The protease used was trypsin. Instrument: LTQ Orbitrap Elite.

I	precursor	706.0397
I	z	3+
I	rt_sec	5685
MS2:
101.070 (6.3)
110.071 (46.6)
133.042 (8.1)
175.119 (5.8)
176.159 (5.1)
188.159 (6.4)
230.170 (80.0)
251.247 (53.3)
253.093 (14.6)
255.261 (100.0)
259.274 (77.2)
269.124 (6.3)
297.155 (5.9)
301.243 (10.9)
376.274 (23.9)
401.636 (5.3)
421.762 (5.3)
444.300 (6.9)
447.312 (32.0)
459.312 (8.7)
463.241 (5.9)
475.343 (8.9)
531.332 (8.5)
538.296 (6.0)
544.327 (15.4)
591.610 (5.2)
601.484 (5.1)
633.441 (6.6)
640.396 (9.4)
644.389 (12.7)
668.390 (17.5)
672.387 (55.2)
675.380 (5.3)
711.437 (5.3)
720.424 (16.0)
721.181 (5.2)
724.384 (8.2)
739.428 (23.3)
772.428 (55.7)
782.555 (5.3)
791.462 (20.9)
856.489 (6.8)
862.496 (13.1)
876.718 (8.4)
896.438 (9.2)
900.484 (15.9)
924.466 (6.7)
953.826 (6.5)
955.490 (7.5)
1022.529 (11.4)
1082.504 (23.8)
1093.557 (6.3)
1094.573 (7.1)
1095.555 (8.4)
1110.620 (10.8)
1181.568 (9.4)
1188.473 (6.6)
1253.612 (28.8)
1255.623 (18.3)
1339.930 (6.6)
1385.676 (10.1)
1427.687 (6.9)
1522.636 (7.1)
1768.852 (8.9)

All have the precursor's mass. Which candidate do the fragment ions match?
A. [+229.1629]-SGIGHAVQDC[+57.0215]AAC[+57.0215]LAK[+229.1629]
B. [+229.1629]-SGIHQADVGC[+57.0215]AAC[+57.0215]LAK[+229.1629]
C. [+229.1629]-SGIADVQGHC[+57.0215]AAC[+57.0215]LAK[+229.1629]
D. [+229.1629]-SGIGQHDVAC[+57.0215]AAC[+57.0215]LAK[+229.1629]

Answer: D

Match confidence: 99%
Explained peaks: 101.070 is imm. Q, 110.071 is imm. H, 133.042 is imm. C(cam), 230.170 is cleaved tag, 376.274 is y1, 447.312 is y2, 459.312 is a3, 544.327 is b4, 644.389 is a5, 672.387 is b5, 720.424 is y4, 791.462 is y5, 862.496 is y6, 924.466 is b7, 1022.529 is y7, 1093.557 is y8, 1094.573 is b9, 1427.687 is y11-NH3